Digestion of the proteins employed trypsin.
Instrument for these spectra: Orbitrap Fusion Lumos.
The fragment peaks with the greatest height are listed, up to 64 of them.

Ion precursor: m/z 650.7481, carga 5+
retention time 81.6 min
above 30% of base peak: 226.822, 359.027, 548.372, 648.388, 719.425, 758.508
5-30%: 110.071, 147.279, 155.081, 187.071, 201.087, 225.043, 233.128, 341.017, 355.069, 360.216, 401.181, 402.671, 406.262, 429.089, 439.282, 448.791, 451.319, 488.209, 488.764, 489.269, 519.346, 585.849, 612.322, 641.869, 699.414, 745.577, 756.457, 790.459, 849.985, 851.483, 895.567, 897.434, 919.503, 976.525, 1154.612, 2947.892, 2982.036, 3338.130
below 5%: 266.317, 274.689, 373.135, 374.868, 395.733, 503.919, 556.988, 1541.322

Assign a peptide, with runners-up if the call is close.
#1 [+304.2071]-TIEAAEGPYGEEGMIVQQFHPLPK[+304.2071], 99%

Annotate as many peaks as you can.
110.071 immonium H, 155.081 int. GP, 187.071 int. EG, 201.087 int. EA, 274.689 y2^2, 373.135 int. GEEG, 406.262 b1, 451.319 y1, 519.346 b2, 548.372 y2, 585.849 y7^2, 648.388 b3, 699.414 y9^2, 719.425 b4, 758.508 y4, 790.459 b5, 849.985 y12^2, 895.567 y5, 919.503 b6, 976.525 b7

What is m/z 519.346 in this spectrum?
m/z 519.346, ion b2, the first 2 residues (TI), charge 1+.

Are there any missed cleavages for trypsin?
None present.